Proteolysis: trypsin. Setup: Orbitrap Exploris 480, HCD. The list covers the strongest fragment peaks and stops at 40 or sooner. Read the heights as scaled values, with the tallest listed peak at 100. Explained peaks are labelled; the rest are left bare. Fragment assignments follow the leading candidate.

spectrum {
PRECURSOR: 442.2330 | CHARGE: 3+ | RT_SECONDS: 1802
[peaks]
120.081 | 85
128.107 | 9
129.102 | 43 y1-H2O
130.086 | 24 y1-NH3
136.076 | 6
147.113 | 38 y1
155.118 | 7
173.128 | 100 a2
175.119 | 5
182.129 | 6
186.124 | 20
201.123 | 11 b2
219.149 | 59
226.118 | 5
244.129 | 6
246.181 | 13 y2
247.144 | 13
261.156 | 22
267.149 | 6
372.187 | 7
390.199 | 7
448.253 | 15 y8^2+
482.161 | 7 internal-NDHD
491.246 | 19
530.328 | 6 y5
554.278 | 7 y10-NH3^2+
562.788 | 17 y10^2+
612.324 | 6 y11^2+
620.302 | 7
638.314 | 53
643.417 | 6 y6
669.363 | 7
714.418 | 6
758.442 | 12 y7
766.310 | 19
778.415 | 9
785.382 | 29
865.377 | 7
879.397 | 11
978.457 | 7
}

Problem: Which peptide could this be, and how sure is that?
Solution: TVNDHDLGNIVK (very strong, 99%)

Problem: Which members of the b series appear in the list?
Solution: b2.

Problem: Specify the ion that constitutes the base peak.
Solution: m/z 173.128 is identified as a2, representing the first 2 residues (TV), charge 1+, minus CO.

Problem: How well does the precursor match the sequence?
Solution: With a calculated m/z of 442.2334, the error comes to -0.8 ppm.

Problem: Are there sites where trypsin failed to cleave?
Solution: None were missed.